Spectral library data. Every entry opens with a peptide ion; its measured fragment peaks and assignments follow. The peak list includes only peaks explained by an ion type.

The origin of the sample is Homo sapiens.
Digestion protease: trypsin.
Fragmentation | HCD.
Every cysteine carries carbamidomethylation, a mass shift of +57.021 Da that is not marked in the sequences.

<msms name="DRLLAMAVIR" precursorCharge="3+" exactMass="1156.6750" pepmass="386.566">
<mass>143.118 158.093 171.113 175.090 175.119 185.165 194.139 203.086 213.160 255.109 271.177 272.137 288.203 302.153 357.224 368.193 370.246 383.278 441.285 454.316 458.309 470.310 498.304 541.348 569.342 589.350 660.387 672.389 700.382 743.420 771.419</mass>
<intensity>6 4 4 6 23 3 3 5 1 7 17 10 34 3 4 3 1 1 3 1 100 10 36 23 99 32 9 11 30 5 10</intensity>
<label>"internal AV-CO" "y1-NH3+" "internal AV" "internal AM-CO" "y1+" "internal VI-CO" "y3++" "internal AM" "internal VI" "b2-NH3+" "y2-NH3+" "b2+" "y2+" "internal MAV" "a3+" "b3-NH3+" "y3-NH3+" "internal RLL" "y4-NH3+" "internal RLLA" "y4+" "a4+" "b4+" "a5+" "b5+" "y5+" "y6+" "a6+" "b6+" "a7+" "b7+"</label>
</msms>
Posterior probability: 99%

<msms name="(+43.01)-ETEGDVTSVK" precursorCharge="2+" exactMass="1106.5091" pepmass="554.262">
<mass>145.061 147.113 173.055 183.112 201.123 203.102 213.087 231.097 246.180 256.092 274.102 333.213 385.135 434.260 459.232 533.329 648.357 705.377 816.413 834.420 917.453 935.467</mass>
<intensity>22 24 45 5 16 9 17 13 11 13 8 18 7 35 9 23 15 100 11 37 5 57</intensity>
<label>"a1+" "y1+" "b1+" "internal VT-H2O" "internal VT" "internal TE-CO" "internal TE-H2O" "internal TE" "y2+" "b2-H2O+" "b2+" "y3+" "b3-H2O+" "y4+" "y9-H2O++" "y5+" "y6+" "y7+" "y8-H2O+" "y8+" "y9-H2O+" "y9+"</label>
</msms>
Posterior probability: 99%

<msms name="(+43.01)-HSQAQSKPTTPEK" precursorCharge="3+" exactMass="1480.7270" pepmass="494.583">
<mass>129.102 130.086 147.113 153.077 171.113 181.072 181.097 198.124 199.108 200.103 216.098 216.134 225.098 227.103 258.145 268.104 276.155 282.145 287.135 300.155 336.682 355.198 373.208 379.136 396.163 450.173 456.245 467.200 474.258 488.907 526.250 575.304 578.232 595.258 654.346 665.262 672.357 800.451 887.484 1086.583</mass>
<intensity>100 27 27 27 7 17 9 7 13 5 16 25 13 17 8 13 7 14 9 7 18 7 81 38 7 26 9 19 17 5 6 11 11 5 9 5 80 4 10 4</intensity>
<label>"y1-H2O+" "y1-NH3+" "y1+" "a1+" "internal PT-CO" "b1+" "internal PT-H2O" "internal SK-H2O" "internal PT" "internal QA" "internal SQ" "internal SK" "b4-H2O++" "internal PE" "y2-H2O+" "b2+" "y2+" "internal PTT-H2O" "internal SQA" "internal PTT" "y6++" "y3-H2O+" "y3+" "b3-NH3+" "b3+" "b4-NH3+" "y4-H2O+" "b4+" "y4+" "precursor-NH3+++" "internal PTTPE" "y5+" "b5-NH3+" "b5+" "y6-H2O+" "b6-NH3+" "y6+" "y7+" "y8+" "y10+"</label>
</msms>
Posterior probability: 99%